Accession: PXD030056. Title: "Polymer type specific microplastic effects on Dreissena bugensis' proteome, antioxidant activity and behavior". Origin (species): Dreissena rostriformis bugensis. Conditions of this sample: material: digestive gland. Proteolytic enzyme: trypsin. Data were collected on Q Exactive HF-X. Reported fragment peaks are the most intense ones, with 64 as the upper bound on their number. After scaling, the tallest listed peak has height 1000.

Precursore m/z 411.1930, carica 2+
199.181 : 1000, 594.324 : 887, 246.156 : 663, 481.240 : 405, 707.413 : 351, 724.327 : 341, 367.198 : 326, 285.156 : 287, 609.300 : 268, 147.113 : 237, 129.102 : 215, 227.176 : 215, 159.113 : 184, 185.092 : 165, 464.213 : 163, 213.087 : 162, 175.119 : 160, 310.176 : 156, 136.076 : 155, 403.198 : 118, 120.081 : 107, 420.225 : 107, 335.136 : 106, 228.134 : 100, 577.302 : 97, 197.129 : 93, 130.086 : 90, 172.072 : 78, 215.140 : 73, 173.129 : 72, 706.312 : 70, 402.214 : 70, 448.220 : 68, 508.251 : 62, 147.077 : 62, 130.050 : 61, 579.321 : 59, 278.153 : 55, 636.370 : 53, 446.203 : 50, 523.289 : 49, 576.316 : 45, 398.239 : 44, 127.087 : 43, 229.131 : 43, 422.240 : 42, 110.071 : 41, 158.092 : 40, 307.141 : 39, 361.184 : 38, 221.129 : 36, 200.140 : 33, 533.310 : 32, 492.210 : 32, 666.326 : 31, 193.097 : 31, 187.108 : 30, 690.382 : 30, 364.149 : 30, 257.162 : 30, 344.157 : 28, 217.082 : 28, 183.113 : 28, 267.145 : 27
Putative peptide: PDTFDAR
Confidence: 0.99
Modified residues: none | Calculated mass: 820.3715 Da | Precursor error: -0.1 ppm | Intensity explained: 25% | Bond coverage: 6 of 6 | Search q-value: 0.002 | Termini: one end was not made by the enzyme | Residues whose order the peaks leave open: none
Ion assignments: 120.081 [imm(F)], 158.092 [y1-NH3], 175.119 [y1], 185.092 [a2], 213.087 [b2], 229.131 [y2-NH3], 246.156 [y2], 344.157 [y3-NH3], 361.184 [y3], 364.149 [internal DTF], 508.251 [y4], 609.300 [y5], 706.312 [y6-H2O], 724.327 [y6]